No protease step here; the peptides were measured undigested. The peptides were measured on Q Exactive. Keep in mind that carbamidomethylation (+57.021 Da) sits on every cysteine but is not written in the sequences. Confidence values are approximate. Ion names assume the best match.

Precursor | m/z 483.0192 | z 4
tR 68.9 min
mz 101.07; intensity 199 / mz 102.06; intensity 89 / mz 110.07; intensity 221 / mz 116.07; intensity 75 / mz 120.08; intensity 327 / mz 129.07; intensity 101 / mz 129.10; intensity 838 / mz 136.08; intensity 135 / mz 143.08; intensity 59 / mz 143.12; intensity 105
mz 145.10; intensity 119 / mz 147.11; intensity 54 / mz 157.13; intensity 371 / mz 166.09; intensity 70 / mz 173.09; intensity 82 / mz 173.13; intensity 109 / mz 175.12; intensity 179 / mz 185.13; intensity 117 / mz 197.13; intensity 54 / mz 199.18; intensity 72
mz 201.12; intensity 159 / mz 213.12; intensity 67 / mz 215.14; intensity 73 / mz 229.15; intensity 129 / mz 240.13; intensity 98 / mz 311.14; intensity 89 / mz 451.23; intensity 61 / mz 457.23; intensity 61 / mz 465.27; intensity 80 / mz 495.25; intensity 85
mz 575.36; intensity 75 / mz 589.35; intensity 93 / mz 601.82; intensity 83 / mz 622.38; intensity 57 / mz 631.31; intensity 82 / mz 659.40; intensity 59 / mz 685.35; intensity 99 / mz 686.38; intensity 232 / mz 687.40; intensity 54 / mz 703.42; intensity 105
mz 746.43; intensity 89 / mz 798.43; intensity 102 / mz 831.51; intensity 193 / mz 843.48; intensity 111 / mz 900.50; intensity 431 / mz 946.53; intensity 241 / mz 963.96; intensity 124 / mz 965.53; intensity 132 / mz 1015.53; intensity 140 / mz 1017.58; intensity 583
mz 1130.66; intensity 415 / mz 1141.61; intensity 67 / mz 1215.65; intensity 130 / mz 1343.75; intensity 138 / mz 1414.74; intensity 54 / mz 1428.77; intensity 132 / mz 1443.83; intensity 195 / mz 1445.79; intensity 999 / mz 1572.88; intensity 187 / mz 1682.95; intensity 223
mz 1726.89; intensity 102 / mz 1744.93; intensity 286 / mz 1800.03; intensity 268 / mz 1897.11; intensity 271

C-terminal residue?
It is arginine (R).

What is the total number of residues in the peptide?
18 residues.

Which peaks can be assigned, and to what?
175.12  y1
659.40  y5
746.43  y6
843.48  y7
900.50  y8
1015.53  y9
1215.65  y11
1343.75  y12
1744.93  y16
185.13  b2
798.43  b8-NH3
157.13  a2

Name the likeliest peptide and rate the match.
AITATQKTVDGPSGKLWR
Match confidence: near certain

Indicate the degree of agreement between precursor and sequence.
Theory gives m/z 483.0193; the error is then -0.1 ppm.

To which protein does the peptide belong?
Glyceraldehyde-3-phosphate dehydrogenase (Gapdh, P16858), residues 178 to 195; it is shared, with other genes numbering 2.